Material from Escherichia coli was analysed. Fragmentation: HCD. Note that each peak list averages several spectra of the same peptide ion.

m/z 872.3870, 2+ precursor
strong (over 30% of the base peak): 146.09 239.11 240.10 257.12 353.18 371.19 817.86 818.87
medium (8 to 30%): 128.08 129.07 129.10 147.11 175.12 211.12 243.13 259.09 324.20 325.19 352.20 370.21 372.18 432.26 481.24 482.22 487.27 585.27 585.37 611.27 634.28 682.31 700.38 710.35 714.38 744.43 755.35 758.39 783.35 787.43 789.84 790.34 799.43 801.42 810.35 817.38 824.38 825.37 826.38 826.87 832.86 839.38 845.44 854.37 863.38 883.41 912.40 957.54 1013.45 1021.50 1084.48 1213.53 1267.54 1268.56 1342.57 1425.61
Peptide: QQIE[Dioxidation]EATSDYDREK (very strong)
Calculated mass: 1742.7595 Da | Intensity explained: 33% | Backbone bonds with an ion: 10 of 13 | Protein's organism: Escherichia coli | Order not fixed by the main ion series: Y10-D11, R12-E13
Assigned peaks: 129.10 [y1-H2O], 147.11 [y1], 239.11 [b2-H2O], 240.10 [b2-NH3], 257.12 [b2], 352.20 [b3-H2O], 353.18 [b3-NH3], 370.21 [b3], 432.26 [y3], 710.35 [y5], 825.37 [y6], 863.38 [precursor-H2O++], 912.40 [y7], 1013.45 [y8], 1084.48 [y9], 1213.53 [y10]